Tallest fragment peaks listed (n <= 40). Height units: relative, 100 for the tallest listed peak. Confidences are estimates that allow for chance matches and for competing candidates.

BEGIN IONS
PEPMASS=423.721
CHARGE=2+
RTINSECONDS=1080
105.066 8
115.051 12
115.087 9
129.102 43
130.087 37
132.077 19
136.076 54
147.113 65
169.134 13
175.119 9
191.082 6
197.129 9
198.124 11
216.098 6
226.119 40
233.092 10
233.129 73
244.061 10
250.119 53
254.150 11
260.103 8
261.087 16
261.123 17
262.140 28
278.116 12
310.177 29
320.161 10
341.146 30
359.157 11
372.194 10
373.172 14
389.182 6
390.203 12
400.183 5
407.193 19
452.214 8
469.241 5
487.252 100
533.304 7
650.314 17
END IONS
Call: VPYPQDK
Match confidence: confident, 99%
Monoisotopic mass: 845.4283 Da
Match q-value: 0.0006
Source protein: ATP synthase subunit d, mitochondrial (ATPsynD, Q24251)
Taxon: Drosophila melanogaster
Measured neutral mass: 845.427 Da
Peak assignments: y1 +K at 147.113 | y2 +D at 262.140 | y3 +Q at 390.203 | y4 +P at 487.252 | y5 +Y at 650.314 | b2 +VP at 197.129 | y1-18 at 129.102 | y1-17 at 130.087 | y3-17 at 373.172 | y4-18 at 469.241 | a2 at 169.134 | int PQ-28 at 198.124 | int PQ at 226.119 | int PY-28 at 233.129 | int PY at 261.123 | int PQD at 341.146 | int YPQ at 389.182 | imm. Y at 136.076

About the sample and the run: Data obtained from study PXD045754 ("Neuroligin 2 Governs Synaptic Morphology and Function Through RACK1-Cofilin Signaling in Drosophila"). The sample under study is from Drosophila melanogaster. The sample: extract: affinity pull-down. Digestion was done with trypsin. For these measurements the instrument was Q Exactive and fragmentation was done by HCD.